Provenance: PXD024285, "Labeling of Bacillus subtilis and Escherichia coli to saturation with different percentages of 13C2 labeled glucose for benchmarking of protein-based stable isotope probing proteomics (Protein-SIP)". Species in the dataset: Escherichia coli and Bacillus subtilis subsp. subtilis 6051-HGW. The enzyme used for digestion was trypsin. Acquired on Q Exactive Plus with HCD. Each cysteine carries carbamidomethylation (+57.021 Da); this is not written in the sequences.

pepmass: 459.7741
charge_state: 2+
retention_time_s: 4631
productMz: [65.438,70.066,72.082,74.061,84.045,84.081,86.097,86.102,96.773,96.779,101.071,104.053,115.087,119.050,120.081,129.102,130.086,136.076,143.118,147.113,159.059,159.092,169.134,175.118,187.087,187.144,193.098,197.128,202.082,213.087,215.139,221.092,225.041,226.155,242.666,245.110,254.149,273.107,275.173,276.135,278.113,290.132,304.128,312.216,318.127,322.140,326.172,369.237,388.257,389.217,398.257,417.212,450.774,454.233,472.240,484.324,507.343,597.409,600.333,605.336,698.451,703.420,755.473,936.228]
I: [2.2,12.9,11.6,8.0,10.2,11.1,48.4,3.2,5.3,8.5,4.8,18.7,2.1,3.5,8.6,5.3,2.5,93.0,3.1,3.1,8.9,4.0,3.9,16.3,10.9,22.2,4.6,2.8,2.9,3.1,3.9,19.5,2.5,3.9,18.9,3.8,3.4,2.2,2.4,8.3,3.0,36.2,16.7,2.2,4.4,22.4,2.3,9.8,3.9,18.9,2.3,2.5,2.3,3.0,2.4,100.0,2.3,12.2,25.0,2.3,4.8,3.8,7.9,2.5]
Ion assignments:
70.07,P immonium
72.08,V immonium
74.06,T immonium
86.10,L/I immonium
136.08,Y immonium
175.12,y1
187.14,internal TL-CO
193.10,a2
197.13,internal TL-H2O
215.14,internal TL
221.09,b2
242.67,y4^2
304.13,b3-H2O
322.14,b3
369.24,y7-H2O^2
417.21,b4-H2O
484.32,y4
597.41,y5
698.45,y6
755.47,y7
Ranking:
1) YGTLPLVR [almost certain, 99%]
Modifications: none
Elemental formula: C43H71N11O11
Calculated mass: 917.5335 Da
Mass error: +0.2 ppm
Cleavages seen: 5 of 7
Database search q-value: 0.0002
Source protein: Glycogen synthase (glgA, P0A6V0)
Location: 389-396
Measured neutral mass: 917.534 Da
Order not fixed by the main ion series: P5-V7